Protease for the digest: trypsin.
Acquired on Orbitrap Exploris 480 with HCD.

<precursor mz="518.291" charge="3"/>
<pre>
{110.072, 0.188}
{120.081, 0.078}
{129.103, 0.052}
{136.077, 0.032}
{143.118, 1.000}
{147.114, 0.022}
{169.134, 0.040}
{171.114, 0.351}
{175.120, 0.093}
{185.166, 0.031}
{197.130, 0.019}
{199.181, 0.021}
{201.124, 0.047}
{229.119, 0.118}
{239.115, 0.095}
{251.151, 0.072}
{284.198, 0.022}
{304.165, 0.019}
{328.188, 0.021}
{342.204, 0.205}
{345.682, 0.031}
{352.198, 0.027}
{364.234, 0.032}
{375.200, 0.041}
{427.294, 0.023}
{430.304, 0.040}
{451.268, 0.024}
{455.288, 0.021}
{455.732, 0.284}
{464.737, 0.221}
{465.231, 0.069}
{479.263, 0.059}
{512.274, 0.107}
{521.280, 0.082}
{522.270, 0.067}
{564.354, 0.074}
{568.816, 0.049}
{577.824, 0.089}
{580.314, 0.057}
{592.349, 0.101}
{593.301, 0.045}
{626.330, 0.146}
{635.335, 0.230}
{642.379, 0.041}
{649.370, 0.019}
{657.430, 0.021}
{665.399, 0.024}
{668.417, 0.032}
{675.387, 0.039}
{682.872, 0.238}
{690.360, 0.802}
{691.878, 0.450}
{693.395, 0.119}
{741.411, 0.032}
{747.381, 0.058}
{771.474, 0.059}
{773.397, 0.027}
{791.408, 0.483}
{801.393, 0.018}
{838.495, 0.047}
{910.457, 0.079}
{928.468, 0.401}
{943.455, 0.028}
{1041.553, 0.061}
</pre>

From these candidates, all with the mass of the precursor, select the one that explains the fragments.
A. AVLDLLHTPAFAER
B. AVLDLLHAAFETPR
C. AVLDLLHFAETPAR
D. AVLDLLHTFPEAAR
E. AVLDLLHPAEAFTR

(A)
Count the b and y ions that match: 18 for A, 12 for B, 12 for C, 14 for D and 12 for E.

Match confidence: 99%
Fragment ions:
mz,ion
110.072,imm H
120.081,imm F
143.118,a2
171.114,b2
175.120,y1
201.124,internal LD-CO
229.119,internal LD
239.115,internal HT
251.151,internal LH
284.198,b3
304.165,y2
328.188,internal VLD
342.204,internal LDL
345.682,y6++
352.198,internal LHT
364.234,internal LLH
375.200,y3
455.288,internal LDLL
455.732,y8-H2O++
464.737,y8++
479.263,internal DLLH
521.280,y9++
522.270,y4
568.816,y10-H2O++
577.824,y10++
593.301,y5
626.330,y11-H2O++
635.335,y11++
682.872,y12-H2O++
690.360,y6
691.878,y12++
741.411,y13++
773.397,y7-H2O
791.408,y7
910.457,y8-H2O
928.468,y8
1041.553,y9